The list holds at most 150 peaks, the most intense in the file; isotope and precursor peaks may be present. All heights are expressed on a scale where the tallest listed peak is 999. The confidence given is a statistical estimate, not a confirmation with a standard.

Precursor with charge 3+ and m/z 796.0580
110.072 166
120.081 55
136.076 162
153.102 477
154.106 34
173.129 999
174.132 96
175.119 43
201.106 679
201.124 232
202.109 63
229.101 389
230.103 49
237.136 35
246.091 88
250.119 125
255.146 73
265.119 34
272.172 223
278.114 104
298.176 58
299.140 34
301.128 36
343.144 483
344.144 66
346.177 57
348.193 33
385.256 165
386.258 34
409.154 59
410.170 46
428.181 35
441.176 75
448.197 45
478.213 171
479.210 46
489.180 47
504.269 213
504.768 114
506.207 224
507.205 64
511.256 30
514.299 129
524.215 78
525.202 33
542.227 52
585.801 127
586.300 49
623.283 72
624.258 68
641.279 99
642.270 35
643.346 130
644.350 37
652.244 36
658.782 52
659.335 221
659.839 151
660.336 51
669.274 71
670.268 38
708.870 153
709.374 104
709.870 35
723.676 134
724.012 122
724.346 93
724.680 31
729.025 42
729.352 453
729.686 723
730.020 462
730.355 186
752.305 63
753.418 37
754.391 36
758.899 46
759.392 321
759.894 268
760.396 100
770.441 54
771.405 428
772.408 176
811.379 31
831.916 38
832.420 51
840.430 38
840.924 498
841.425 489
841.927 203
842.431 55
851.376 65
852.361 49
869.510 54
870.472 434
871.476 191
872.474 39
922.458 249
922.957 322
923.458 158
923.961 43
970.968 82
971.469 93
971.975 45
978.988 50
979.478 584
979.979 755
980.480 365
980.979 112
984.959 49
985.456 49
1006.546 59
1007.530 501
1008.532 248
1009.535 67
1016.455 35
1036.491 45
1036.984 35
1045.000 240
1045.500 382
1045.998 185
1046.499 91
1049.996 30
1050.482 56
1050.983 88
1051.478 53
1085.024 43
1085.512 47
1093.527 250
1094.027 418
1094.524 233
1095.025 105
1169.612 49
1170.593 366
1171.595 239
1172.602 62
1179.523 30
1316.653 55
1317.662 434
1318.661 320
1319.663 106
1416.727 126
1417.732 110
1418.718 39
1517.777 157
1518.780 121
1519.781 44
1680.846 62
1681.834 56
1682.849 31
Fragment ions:
mz,ion
175.119,y1
272.172,y2
385.256,y3
514.299,y4
643.346,y5
771.405,y6
870.472,y7
1007.530,y8
504.269,y8++
1170.593,y9
585.801,y9++
1317.662,y10
659.335,y10++
1416.727,y11
708.870,y11++
1517.777,y12
759.392,y12++
1680.846,y13
840.924,y13++
922.458,y14++
979.478,y15++
1045.000,y16++
1093.527,y17++
729.352,y17+++
201.124,b2
298.176,b3
255.146,y2-NH3
831.916,y13-H2O++
970.968,y15-NH3++
1036.491,y16-NH3++
851.376,b7-H2O
852.361,b7-NH3
173.129,a2
201.106,int(PM-CO)
229.101,int(PM)
237.136,int(HV)
246.091,int(MN)
250.119,int(NY-CO)
265.119,int(YT)
278.114,int(NY)
301.128,int(YH)
343.144,int(PMN)
348.193,int(TVF)
409.154,int(MNY)
410.170,int(YYT-H2O)
428.181,int(YYT)
441.176,int(NYY)
448.197,int(FYH)
506.207,int(PMNY)
511.256,int(YTVF)
542.227,int(NYYT)
669.274,int(PMNYY)
110.072,immonium H
120.081,immonium F
136.076,immonium Y
174.132,a2 isotope
202.109,int(PM-CO) isotope
230.103,int(PM) isotope
344.144,int(PMN) isotope
386.258,y3 isotope
504.768,y8++ isotope
586.300,y9++ isotope
644.350,y5 isotope
659.839,y10++ isotope
660.336,y10++ 2nd isotope
709.374,y11++ isotope
709.870,y11++ 2nd isotope
729.686,y17+++ isotope
730.020,y17+++ 2nd isotope
730.355,y17+++ 3rd isotope
759.894,y12++ isotope
760.396,y12++ 2nd isotope
772.408,y6 isotope
832.420,y13-H2O++ isotope
841.425,y13++ isotope
841.927,y13++ 2nd isotope
842.431,y13++ 3rd isotope
871.476,y7 isotope
872.474,y7 2nd isotope
922.957,y14++ isotope
923.458,y14++ 2nd isotope
923.961,y14++ 3rd isotope
971.469,y15-NH3++ isotope
971.975,y15-NH3++ 2nd isotope
979.979,y15++ isotope
980.480,y15++ 2nd isotope
980.979,y15++ 3rd isotope
1008.532,y8 isotope
1009.535,y8 2nd isotope
1036.984,y16-NH3++ isotope
1045.500,y16++ isotope
1045.998,y16++ 2nd isotope
1046.499,y16++ 3rd isotope
1094.027,y17++ isotope
1094.524,y17++ 2nd isotope
1095.025,y17++ 3rd isotope
1171.595,y9 isotope
1172.602,y9 2nd isotope
1318.661,y10 isotope
1319.663,y10 2nd isotope
1417.732,y11 isotope
1518.780,y12 isotope
1519.781,y12 2nd isotope
Plausible peptides:
  SLPMNYYTVFYHVQEQ[Deamidated]LPR | 0.99
Chemical formula: C111H160N26O31S
Error: +2.4 ppm
Bond coverage: 17 of 18
Protein: 2-hydroxyacyl-CoA lyase 1 (HACL1, Q9UJ83)
Residues: 372-390
Taxon: Homo sapiens
Measured neutral mass: 2385.152 Da

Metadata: The sample was sourced from Homo sapiens. The proteins underwent trypsin digestion. Fragmentation: HCD.